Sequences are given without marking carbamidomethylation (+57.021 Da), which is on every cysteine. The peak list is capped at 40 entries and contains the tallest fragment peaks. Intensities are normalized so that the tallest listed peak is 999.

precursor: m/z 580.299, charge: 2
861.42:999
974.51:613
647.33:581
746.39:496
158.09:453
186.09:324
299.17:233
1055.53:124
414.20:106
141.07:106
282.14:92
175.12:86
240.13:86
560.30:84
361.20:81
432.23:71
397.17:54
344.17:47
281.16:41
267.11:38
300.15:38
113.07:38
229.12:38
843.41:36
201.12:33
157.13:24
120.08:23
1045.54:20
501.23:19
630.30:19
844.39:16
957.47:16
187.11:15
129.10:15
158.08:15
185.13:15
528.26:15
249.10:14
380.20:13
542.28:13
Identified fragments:
y1 175.12
y2 361.20
y3 432.23
y4 560.30
y5 647.33
y6 746.39
y7 861.42
y8 974.51
y9 1045.54
b2 186.09
b3 299.17
b4 414.20
y2-NH3 344.17
y5-NH3 630.30
y7-H2O 843.41
y7-NH3 844.39
y8-NH3 957.47
b3-H2O 281.16
b3-NH3 282.14
b4-NH3 397.17
a2 158.09
internal-AL-CO 157.13
internal-AL 185.13
internal-VS 187.11
internal-LN[Deamidated]-CO 201.12
internal-LN[Deamidated] 229.12
internal-ALN[Deamidated] 300.15
Rank 1: NALN[Deamidated]VSQAWR
Confidence: 0.99
Next best: none in contention
Modified residues: deamidation on N4; Calculated monoisotopic mass: 1158.5782 Da; Cleavages seen: 9 of 9; Organism: Homo sapiens; Precursor neutral mass: 1158.583 Da

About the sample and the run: Derived from Homo sapiens. The proteins underwent trypsin digestion. Acquired with HCD fragmentation.